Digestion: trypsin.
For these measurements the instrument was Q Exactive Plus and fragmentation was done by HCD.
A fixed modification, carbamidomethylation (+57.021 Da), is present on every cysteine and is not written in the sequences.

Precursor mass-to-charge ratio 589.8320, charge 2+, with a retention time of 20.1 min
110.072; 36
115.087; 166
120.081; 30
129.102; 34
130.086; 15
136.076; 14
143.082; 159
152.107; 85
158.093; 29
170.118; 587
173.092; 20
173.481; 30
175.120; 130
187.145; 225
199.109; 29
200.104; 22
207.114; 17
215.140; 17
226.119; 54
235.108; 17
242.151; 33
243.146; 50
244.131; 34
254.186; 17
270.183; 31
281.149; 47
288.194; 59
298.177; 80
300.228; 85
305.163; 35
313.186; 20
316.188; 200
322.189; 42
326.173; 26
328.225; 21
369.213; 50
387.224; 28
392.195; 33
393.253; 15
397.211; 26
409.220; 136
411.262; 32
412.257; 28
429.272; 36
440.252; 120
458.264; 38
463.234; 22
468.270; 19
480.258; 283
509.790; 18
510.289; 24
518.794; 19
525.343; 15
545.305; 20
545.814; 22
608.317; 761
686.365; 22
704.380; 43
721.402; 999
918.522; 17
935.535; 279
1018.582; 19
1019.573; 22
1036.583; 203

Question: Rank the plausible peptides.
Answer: {"AATK(hib)IQASFR": "fairly confident"}

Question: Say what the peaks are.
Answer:
a2: 115.09
imm F: 120.08
b2: 143.08
y1-NH3: 158.09
internal AT: 173.09
y1: 175.12
internal QA: 200.10
internal SF-CO: 207.11
b3-H2O: 226.12
internal SF: 235.11
internal IQ: 242.15
b3: 244.13
internal TK(hib)-CO: 288.19
internal TK(hib)-H2O: 298.18
internal K(hib)I-CO: 300.23
y2-NH3: 305.16
internal IQA: 313.19
internal TK(hib): 316.19
y2: 322.19
internal K(hib)I: 328.23
internal ATK(hib)-H2O: 369.21
internal ATK(hib): 387.22
y3-NH3: 392.20
y3: 409.22
internal TK(hib)I-H2O: 411.26
internal TK(hib)I: 429.27
b4-H2O: 440.25
b4: 458.26
y4-NH3: 463.23
y7++: 468.27
y4: 480.26
y8-H2O++: 509.79
y8++: 518.79
y9-H2O++: 545.31
y5: 608.32
y6-NH3: 704.38
y6: 721.40
y7: 935.54
y8: 1036.58

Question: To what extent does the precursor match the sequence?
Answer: The error is +3.3 ppm, given a calculated m/z of 589.8300.